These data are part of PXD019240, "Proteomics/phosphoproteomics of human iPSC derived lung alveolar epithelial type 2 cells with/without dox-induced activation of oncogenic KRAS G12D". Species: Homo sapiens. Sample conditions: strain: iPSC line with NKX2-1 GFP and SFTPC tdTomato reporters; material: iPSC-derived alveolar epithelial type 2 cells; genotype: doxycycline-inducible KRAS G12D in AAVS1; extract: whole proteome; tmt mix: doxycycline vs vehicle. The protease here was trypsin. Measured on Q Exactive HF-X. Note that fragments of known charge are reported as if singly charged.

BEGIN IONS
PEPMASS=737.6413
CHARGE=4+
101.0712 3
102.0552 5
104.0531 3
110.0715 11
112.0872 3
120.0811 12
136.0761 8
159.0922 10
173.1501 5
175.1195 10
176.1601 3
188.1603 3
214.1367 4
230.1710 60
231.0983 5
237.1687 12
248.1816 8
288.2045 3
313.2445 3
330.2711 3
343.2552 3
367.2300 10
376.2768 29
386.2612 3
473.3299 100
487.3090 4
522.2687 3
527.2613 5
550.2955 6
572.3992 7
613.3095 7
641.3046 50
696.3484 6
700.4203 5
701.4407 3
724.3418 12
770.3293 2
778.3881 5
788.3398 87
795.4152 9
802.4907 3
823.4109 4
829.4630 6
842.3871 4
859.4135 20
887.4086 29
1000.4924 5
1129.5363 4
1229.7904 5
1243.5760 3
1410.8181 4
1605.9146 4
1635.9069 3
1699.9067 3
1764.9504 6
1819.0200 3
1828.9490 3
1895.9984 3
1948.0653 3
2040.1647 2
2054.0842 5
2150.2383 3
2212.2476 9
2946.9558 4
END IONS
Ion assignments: [(376.2768, "y1 +K(+229.16)"), (473.3299, "y2 +P"), (237.1687, "y2²⁺"), (572.3992, "y3 +V"), (701.4407, "y4 +E"), (802.4907, "y5 +T"), (1605.9146, "y9"), (1819.0200, "y11 +NV"), (1948.0653, "y12 +E"), (367.2300, "b1 +(+229.16)-H"), (527.2613, "b2 +C(+57.02)"), (641.3046, "b3 +N"), (788.3398, "b4 +M(+15.99)"), (887.4086, "b5 +V"), (1000.4924, "b6 +L"), (1129.5363, "b7 +E"), (1243.5760, "b8 +N"), (1699.9067, "b10 +VK(+229.16)"), (1828.9490, "b11 +E"), (724.3418, "b4-CH4SO"), (770.3293, "b4-H2O"), (823.4109, "b5-CH4SO"), (1635.9069, "b10-CH4SO"), (1764.9504, "b11-CH4SO"), (1895.9984, "b12-CH4SO"), (613.3095, "a3"), (859.4135, "a5"), (231.0983, "TE internal"), (487.3090, "K(+229.16)E internal"), (700.4203, "ENVK(+229.16) internal"), (102.0552, "imm E"), (104.0531, "imm M"), (110.0715, "imm H"), (159.0922, "imm W"), (230.1710, "intact tag")]
Candidate peptides:
1) (+229.16)-HC(+57.02)NM(+15.99)VLENVK(+229.16)EMWTEVPK(+229.16) (99%)
PTMs: a TMT 6/10/11-plex tag on the N-terminus, carbamidomethylation on C2, oxidation on M4, a TMT 6/10/11-plex tag on K10 and a TMT 6/10/11-plex tag on K18; Chemical formula: C121[13C]12H214N29[15N]3O36S3; Calculated mass: 2946.5374 Da; Precursor error: -0.5 ppm; Source protein: Small nuclear ribonucleoprotein Sm D2 (SNRPD2, P62316); Neutral mass: 2946.536 Da; Residues whose order the peaks leave open: M12-W13